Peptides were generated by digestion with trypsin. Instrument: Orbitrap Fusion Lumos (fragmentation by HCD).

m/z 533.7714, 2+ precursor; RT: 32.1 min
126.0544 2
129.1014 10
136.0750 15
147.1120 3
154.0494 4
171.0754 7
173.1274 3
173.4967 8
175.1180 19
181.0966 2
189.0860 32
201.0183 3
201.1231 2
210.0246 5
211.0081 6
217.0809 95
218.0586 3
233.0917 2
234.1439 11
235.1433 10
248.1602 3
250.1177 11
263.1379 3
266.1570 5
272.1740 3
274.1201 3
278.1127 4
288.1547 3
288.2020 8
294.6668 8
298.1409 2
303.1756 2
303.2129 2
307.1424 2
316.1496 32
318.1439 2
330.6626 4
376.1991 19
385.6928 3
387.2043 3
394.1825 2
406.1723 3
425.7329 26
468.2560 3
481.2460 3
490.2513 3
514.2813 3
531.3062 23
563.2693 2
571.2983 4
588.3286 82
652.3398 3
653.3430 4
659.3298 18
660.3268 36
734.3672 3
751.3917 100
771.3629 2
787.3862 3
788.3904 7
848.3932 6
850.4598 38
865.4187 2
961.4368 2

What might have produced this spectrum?
SEVYGPMKR, probability 99%

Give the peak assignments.
mz,ion
175.1180,y1
303.2129,y2
531.3062,y4
266.1570,y4 2+
588.3286,y5
294.6668,y5 2+
751.3917,y6
376.1991,y6 2+
850.4598,y7
425.7329,y7 2+
490.2513,y8 2+
217.0809,b2
316.1496,b3
514.2813,y4-NH3
571.2983,y5-NH3
734.3672,y6-NH3
481.2460,y8-H2O 2+
298.1409,b3-H2O
189.0860,a2
288.1547,a3
235.1433,internal VY-CO
263.1379,internal VY
318.1439,internal YGP
136.0750,imm(Y)

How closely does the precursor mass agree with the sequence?
Calculated m/z 533.7711 implies an error of +0.5 ppm.

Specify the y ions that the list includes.
y1, y2, y4, y5, y6, y7 and y8.